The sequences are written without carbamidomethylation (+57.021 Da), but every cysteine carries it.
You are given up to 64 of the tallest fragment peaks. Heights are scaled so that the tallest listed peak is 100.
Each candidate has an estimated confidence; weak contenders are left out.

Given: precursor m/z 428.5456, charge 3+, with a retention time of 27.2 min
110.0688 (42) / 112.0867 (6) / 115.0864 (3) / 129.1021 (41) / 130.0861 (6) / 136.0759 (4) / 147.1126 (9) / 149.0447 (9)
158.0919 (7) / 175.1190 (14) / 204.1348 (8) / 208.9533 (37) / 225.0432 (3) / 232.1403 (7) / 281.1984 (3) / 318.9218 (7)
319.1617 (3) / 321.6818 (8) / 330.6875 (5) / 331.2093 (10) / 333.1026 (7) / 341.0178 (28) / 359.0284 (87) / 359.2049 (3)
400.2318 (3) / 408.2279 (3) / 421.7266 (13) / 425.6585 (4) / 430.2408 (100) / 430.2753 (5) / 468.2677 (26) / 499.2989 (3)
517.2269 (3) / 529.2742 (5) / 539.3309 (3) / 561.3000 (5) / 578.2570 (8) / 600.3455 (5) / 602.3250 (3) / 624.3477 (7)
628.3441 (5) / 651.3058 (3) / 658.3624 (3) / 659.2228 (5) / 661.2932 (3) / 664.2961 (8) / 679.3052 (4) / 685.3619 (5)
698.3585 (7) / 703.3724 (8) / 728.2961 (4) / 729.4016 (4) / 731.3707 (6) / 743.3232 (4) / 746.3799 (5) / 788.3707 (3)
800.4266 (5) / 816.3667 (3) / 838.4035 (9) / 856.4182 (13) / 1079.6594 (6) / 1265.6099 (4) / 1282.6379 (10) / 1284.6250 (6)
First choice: ERYETHHGVR (secure)
Modified residues: none; Formula: C54H82N20O17; Monoisotopic mass: 1282.6167 Da; Precursor mass error: -1.3 ppm; Explained intensity: 13%; Order not fixed by the main ion series: E1-E4, G8-V9
Fragment matches: imm(R-NH3) 112.0867, imm(Y) 136.0759, y1-NH3 158.0919, y1 175.1190, y3 331.2093, y4 468.2677, b4 578.2570, a5 651.3058, b5-H2O 661.2932, b5 679.3052, a6 788.3707, b6 816.3667

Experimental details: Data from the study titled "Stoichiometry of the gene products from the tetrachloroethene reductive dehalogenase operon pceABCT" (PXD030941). Digestion protease: trypsin. Mass spectrometer used: Orbitrap Exploris 480.